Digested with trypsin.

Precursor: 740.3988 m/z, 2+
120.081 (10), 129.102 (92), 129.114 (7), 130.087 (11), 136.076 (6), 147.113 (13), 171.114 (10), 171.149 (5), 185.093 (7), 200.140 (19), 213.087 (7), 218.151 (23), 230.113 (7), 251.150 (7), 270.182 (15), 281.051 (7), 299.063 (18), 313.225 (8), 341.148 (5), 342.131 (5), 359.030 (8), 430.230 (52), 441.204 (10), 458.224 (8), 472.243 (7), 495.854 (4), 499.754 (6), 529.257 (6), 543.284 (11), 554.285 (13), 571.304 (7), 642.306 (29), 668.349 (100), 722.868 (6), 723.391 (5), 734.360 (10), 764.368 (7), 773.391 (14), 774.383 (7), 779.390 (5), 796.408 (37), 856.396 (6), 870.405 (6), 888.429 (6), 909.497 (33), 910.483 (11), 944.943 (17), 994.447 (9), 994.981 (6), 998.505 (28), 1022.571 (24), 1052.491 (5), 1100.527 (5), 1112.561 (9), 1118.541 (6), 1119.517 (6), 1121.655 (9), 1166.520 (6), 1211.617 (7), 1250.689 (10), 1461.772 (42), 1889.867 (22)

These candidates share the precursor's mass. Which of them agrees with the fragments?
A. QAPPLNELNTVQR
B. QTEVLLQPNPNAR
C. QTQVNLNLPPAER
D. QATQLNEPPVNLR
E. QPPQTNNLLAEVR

B, i.e. QTEVLLQPNPNAR. Matched b and y ion counts: 1 for A, 9 for B, 3 for C, 0 for D and 0 for E.

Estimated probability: 0.99
Marked peaks:
668.349 y6
796.408 y7 +Q
1022.571 y9 +LL
1121.655 y10 +V
1250.689 y11 +E
230.113 b2 +QT
458.224 b4 +EV
571.304 b5 +L
909.497 b8 +LQP
779.390 y7-NH3
213.087 b2-NH3
341.148 b3-H2O
342.131 b3-NH3
441.204 b4-NH3
554.285 b5-NH3
430.230 a4
129.114 imm. R